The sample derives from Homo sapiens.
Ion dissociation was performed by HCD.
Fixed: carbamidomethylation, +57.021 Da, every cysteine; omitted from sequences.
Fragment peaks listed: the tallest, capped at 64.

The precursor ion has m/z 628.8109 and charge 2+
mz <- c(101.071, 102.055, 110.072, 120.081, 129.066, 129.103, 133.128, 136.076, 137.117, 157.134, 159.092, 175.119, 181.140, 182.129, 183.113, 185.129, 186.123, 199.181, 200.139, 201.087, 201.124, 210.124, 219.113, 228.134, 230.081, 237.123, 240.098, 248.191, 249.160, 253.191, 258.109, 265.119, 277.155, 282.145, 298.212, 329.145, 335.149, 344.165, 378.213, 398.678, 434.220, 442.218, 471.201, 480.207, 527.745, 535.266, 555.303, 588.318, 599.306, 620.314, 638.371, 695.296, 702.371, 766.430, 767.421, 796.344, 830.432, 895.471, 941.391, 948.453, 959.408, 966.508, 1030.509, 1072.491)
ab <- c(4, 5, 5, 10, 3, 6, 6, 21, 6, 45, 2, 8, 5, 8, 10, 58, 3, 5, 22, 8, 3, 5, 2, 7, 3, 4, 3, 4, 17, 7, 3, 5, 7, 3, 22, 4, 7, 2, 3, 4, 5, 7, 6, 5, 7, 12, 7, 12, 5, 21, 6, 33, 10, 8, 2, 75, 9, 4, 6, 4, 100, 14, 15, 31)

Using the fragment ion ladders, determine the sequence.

Precursor: m/z 628.8109; charge: 2+; neutral mass: 1255.607 Da.

y series | from C-terminus | start H2O + H+ (19.018):
y1 175.119: +156.101 = R
y2 335.149: +160.030 = C(+57.02)
y3 434.220: +99.071 = V
y4 535.266: +101.046 = T
y5 695.296: +160.030 = C(+57.02)
y6 796.344: +101.048 = T
y7 959.408: +163.064 = Y
y8 1072.491: +113.083 = L/I
From: last y ion; to: whole peptide (MH+); difference: 184.12 = a gap consistent with A + L/I

b ladder, read from the N-terminal end, beginning with a proton (1.007):
b2 185.129: +184.122 = a gap consistent with A + L/I
b3 298.212: +113.083 = L/I

Result: [gap 184.122]LYTCTVCR, incomplete where a mass is shown. Read L as L or I.

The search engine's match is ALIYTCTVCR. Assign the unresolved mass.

AL accounts for the 184.122 gap (calc. 184.121).
The whole peptide comes to 1255.605 Da, against 1255.607 measured.

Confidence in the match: 99%
Explained peaks: 175.12 = y1, 335.15 = y2, 434.22 = y3, 535.27 = y4, 695.30 = y5, 796.34 = y6, 398.68 = y6²⁺, 959.41 = y7, 480.21 = y7²⁺, 1072.49 = y8, 185.13 = b2, 298.21 = b3, 941.39 = y7-H2O, 471.20 = y7-H2O²⁺, 527.75 = y8-H2O²⁺, 157.13 = a2, 183.11 = int TV-H2O, 201.12 = int TV, 237.12 = int YT-CO, 249.16 = int IY-CO, 265.12 = int YT, 277.16 = int IY, 136.08 = imm Y